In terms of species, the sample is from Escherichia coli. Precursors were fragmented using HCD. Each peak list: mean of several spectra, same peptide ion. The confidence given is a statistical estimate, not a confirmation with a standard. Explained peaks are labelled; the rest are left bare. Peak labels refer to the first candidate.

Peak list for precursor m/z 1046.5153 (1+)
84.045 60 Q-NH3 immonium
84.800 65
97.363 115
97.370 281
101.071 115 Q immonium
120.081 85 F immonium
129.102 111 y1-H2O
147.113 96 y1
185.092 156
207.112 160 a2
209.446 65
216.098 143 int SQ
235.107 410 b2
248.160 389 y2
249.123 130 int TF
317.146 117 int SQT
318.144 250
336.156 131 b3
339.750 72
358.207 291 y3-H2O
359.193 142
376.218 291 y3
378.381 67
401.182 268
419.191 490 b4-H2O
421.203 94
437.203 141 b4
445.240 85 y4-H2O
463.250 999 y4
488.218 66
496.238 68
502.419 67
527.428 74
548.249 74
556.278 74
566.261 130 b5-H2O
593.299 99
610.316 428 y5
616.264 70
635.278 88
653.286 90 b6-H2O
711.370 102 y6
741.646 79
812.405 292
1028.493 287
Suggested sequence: AYTTFSQTK (99%)
Mods: none; Intensity explained: 63%; Bonds covered: 7 of 8; Protein: Ribonucleoside-diphosphate reductase 1 subunit beta (nrdB, P69924); Position in protein: 2-10; Order not fixed by the main ion series: A1-Y2